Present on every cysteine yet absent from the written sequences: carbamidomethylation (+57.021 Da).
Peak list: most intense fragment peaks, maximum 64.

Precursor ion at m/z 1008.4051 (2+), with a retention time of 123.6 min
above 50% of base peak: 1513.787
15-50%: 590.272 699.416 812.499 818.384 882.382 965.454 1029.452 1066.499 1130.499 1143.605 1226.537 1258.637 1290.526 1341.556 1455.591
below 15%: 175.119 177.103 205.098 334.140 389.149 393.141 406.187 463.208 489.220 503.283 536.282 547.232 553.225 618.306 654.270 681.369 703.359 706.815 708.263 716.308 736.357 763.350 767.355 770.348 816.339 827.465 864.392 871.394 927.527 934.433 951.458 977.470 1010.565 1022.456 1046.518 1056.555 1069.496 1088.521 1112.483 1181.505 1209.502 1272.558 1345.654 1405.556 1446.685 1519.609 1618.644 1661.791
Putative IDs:
1) GFEYNDCTFDITM(+15.99)CAR | firm
Modified residues: oxidation on M13; Error: +4.8 ppm; Intensity explained: 48%; Backbone bonds with an ion: 13 of 15; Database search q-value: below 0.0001; Stretches of unproven order: G1-F2, C14-A15
Peak assignments: 175.119 y1, 406.187 y3, 553.225 y4, 654.270 y5, 767.355 y6, 882.382 y7, 1029.452 y8, 1130.499 y9, 1290.526 y10, 1405.556 y11, 1519.609 y12, 205.098 b2, 334.140 b3, 590.272 y5-64, 703.359 y6-64, 818.384 y7-64, 965.454 y8-64, 1066.499 y9-64, 1112.483 y9-18, 1226.537 y10-64, 1341.556 y11-64, 708.263 b6-18, 177.103 a2, 393.141 internal YND

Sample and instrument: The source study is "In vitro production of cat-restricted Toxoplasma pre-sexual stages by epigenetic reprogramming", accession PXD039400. Organisms in this study: Homo sapiens and Toxoplasma gondii RH. The sample: strain: RH AP2XII-1 mAID / AP2XI-2 mAID; material: infected human foreskin fibroblast cells; genotype: AP2XII-1 and AP2XI-2 conditional double knockdown (auxin-inducible degron); treatment: indole-3-acetic acid (AP2 depletion); time: 48 h; medium: DMEM with 10% fetal bovine serum. The proteins underwent trypsin digestion. Measured on Q Exactive HF.